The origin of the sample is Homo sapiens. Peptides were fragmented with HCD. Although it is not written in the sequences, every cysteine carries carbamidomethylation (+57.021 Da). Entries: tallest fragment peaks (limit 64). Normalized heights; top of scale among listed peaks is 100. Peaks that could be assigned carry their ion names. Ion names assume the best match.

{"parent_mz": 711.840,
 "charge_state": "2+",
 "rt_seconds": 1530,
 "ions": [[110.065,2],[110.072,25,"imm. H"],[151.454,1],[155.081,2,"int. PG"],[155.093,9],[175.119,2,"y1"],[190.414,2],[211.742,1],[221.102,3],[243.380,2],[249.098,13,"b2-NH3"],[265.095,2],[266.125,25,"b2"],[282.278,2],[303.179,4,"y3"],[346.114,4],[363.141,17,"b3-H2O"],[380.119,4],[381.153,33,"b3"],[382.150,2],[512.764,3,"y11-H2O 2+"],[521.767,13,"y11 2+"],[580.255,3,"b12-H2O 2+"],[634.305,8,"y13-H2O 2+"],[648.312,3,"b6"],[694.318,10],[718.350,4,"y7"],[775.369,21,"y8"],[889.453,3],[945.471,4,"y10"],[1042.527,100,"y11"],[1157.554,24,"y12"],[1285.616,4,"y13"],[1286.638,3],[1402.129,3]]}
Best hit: HQDPGLGGTQEGAR
Confidence: confident, 99%
Also possible: none in contention
Elemental formula: C57H91N21O22 | Matched intensity: 85% | Neutral mass: 1421.665 Da | Residues whose order the peaks leave open: G5-L6, G8-E11, G12-A13